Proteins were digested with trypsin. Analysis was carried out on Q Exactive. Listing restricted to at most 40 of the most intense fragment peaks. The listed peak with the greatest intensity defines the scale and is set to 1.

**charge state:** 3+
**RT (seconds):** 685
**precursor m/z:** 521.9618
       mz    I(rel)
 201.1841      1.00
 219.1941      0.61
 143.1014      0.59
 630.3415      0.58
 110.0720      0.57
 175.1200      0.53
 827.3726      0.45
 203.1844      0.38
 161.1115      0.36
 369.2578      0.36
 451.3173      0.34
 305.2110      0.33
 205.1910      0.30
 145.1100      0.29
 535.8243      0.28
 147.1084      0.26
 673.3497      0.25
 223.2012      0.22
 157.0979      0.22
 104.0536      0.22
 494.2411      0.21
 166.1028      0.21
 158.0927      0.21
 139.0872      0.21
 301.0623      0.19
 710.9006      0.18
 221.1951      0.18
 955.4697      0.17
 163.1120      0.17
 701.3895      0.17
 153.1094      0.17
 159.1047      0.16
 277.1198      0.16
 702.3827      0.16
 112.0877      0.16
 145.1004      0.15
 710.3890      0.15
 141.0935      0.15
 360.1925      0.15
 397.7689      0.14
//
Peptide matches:
- [iTRAQ8plex]-K[iTRAQ8plex]GFEMTSR	confident
Modified residues: an iTRAQ 8-plex tag on the N-terminus and an iTRAQ 8-plex tag on K1
Intensity explained: 25%
Bond coverage: 4 of 7
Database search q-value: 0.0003
Protein: Putative complement factor h (FH, A0A3Q9U4I2)
Residues: 114-121
Taxon: Ctenopharyngodon idella
Measured neutral mass: 1562.864 Da
Order taken from the database: F3-E4, M5-S7
Peak labels: y1 = 175.1200; y7 = 827.3726; b1++ = 369.2578; tag ion = 305.2110; b4++ = 535.8243; imm(M) = 104.0536; y4 = 494.2411; y1-NH3 = 158.0927; imm(R-NH3) = 112.0877; b2++ = 397.7689